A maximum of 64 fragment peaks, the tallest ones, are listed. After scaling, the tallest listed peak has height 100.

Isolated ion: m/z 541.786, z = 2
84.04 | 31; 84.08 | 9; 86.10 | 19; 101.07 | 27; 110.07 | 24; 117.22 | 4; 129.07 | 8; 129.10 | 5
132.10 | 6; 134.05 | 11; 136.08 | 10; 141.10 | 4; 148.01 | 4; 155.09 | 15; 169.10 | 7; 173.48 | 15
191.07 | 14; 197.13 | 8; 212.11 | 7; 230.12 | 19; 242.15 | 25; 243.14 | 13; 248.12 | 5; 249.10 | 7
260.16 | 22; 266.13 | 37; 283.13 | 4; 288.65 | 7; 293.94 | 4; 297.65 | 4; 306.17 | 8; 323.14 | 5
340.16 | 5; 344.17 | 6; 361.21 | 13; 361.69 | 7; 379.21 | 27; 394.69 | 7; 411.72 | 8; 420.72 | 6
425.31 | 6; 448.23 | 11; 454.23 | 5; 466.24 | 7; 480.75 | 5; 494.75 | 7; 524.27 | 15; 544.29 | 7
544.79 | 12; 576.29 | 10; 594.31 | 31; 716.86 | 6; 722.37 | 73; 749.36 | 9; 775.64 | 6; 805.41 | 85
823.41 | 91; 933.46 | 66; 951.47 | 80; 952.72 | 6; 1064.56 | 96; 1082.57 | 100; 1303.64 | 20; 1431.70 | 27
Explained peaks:
* 84.04 = Q-NH3 immonium
* 86.10 = L/I immonium
* 101.07 = Q immonium
* 110.07 = H immonium
* 132.10 = y1
* 212.11 = QT-H2O internal
* 230.12 = QT internal
* 242.15 = y2-H2O
* 243.14 = y2-NH3
* 248.12 = b2-H2O
* 249.10 = b2-NH3
* 260.16 = y2
* 266.13 = b2
* 288.65 = b5-H2O++
* 297.65 = b5++
* 361.21 = y3
* 361.69 = b6++
* 379.21 = b3
* 448.23 = b4-H2O
* 466.24 = b4
* 576.29 = b5-H2O
* 594.31 = b5
* 722.37 = b6
* 805.41 = b7-H2O
* 823.41 = b7
* 933.46 = b8-H2O
* 951.47 = b8
* 1082.57 = precursor
Sequences that fit: {"HQISQQTQL": "99%"}
Modifications: none | Formula: C45H75N15O16 | Calculated mass: 1081.5516 Da | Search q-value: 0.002 | Source protein: Roquin-1 (RC3H1, Q5TC82) | Location: 975-983 | Protein's organism: Homo sapiens | Order not fixed by the main ion series: H1-Q2

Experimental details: The sample was taken from Homo sapiens. These are peptides measured without any protease digest. Instrument: Orbitrap Fusion.